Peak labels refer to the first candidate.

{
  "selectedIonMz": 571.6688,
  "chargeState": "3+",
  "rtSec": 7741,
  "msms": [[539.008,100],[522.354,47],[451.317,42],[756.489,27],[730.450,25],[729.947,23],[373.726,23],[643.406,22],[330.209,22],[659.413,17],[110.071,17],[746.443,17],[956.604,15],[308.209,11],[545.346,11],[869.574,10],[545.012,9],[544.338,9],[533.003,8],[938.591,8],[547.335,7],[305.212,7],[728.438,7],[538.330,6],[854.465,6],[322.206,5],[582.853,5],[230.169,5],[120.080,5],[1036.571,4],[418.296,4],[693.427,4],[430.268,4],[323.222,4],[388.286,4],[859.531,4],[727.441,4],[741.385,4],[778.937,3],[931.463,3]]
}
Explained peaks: 451.32 y1, 522.35 y2, 659.41 y3, 330.21 y3++, 746.44 y4, 373.73 y4++, 859.53 y5, 430.27 y5++, 741.39 b4, 854.47 b5, 728.44 y4-H2O, 544.34 b3-H3PO4, 643.41 b4-H3PO4, 756.49 b5-H3PO4, 869.57 b6-H3PO4, 956.60 b7-H3PO4, 1036.57 b7-H2O, 547.34 b8-H3PO4++, 582.85 b9-H3PO4++, 539.01 precursor-H3PO4+++, 110.07 imm H, 305.21 intact tag
Possible identities: {"(tmtpro)-GLS(ph)VLLSHAK(tmtpro)": "90%"}
Modifications: a TMTpro tag on the N-terminus, phosphorylation on S3 and a TMTpro tag on K10 | Elemental formula: C62[13C]14H132N15[15N]4O22P | Monoisotopic mass: 1711.9883 Da | Explained intensity: 74% | Order not shown by the fragments: G1-V4

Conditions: The sample: fraction: 5. Enzyme: trypsin. Fragmented using HCD.